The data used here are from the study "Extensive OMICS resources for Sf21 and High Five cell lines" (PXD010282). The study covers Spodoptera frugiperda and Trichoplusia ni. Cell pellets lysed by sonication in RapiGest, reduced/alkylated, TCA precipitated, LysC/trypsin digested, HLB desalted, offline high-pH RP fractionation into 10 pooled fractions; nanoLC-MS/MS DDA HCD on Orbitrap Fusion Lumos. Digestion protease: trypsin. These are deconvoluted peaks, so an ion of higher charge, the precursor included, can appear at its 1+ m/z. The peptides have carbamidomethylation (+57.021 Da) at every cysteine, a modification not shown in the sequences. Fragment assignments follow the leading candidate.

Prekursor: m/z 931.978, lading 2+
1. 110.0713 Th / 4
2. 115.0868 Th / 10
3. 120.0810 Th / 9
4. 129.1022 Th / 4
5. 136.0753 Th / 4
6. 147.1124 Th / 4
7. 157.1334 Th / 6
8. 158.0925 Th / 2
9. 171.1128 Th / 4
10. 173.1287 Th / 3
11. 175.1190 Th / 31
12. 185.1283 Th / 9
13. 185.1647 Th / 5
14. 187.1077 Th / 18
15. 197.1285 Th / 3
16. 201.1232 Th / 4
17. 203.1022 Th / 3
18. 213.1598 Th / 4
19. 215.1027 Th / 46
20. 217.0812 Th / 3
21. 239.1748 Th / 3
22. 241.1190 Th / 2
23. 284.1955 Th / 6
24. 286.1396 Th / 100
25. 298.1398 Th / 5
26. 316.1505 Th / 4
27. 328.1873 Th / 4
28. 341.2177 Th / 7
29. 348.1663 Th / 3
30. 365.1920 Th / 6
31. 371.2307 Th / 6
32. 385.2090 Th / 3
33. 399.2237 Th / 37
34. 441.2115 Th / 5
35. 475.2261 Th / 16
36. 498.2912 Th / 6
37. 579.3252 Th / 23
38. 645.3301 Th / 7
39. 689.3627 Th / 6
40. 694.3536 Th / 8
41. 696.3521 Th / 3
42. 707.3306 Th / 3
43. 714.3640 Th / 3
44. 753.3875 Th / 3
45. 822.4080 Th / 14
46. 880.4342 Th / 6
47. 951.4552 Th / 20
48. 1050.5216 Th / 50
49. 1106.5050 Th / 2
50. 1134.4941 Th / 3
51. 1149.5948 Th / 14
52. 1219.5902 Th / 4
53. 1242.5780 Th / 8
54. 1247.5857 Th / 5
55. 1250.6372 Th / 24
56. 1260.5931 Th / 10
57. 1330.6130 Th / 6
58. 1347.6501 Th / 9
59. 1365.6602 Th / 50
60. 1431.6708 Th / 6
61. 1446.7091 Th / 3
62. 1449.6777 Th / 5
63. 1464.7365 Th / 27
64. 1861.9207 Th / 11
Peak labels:
286.1396: b3
1050.5216: y8
1365.6602: y11
215.1027: b2
399.2237: b4
175.1190: y1
1464.7365: y12
1250.6372: y10
579.3252: y4
951.4552: y7
187.1077: a2
1149.5948: y9
822.4080: y6
185.1283: internal-AL
1347.6501: y11-H2O
694.3536: y5
498.2912: b5
371.2307: a4
365.1920: y2
284.1955: internal-VAL
157.1334: internal-AL-CO
298.1398: internal-VDT-H2O
185.1647: internal-LV-CO
316.1505: internal-VDT
201.1232: internal-TV
328.1873: internal-LVD
213.1598: internal-LV
171.1128: internal-VA
173.1287: internal-TV-CO
348.1663: y2-NH3
217.0812: internal-DT
696.3521: b7-H2O
1446.7091: y12-H2O
714.3640: b7
158.0925: y1-NH3
Candidate peptides:
1. DVALVDTVVEQDTLW[Trp->Kynurenin]R: fairly confident, 90%
Modified residues: oxidation to kynurenine on W15
Monoisotopic mass: 1861.9422 Da
Bonds covered: 13 of 15
Order taken from the database: D1-V2, T13-L14